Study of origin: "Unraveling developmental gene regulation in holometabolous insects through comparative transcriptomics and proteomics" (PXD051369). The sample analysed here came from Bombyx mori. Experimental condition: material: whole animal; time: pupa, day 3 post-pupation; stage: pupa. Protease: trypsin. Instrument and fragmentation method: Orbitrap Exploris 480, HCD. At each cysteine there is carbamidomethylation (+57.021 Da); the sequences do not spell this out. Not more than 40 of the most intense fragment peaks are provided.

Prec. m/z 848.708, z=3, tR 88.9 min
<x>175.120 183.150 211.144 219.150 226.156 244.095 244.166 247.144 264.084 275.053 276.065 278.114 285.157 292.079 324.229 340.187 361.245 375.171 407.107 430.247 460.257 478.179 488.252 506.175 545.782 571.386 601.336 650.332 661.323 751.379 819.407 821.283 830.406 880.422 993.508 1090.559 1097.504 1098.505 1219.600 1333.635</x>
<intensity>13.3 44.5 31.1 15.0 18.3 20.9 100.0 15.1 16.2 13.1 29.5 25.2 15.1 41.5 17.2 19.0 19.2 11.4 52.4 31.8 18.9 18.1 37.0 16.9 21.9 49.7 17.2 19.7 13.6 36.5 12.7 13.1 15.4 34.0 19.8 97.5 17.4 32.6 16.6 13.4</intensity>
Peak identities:
mz,ion
244.17,y2
430.25,y3
650.33,y5
751.38,y6
880.42,y7
993.51,y8
1090.56,y9
545.78,y9(2+)
1219.60,y10
1333.64,y11
292.08,b2
407.11,b3
506.18,b4
226.16,y2-18
488.25,y8-18(2+)
264.08,a2
478.18,a4
183.15,internal PL-28
211.14,internal PL
244.10,internal NE
276.07,internal CD
340.19,internal EPL
661.32,internal PLETGY
Candidates:
1. MCDVKPM[Oxidation]M[Oxidation]WNEPLETGYWPK [99%]
Elemental formula: C113H166N26O33S4
Calculated monoisotopic mass: 2543.0993 Da
Explained intensity: 70%
Cleavages seen: 12 of 19
Neutral mass: 2543.102 Da
Stretches of unproven order: M1-C2, K5-W9, G16-Y17, P19-K20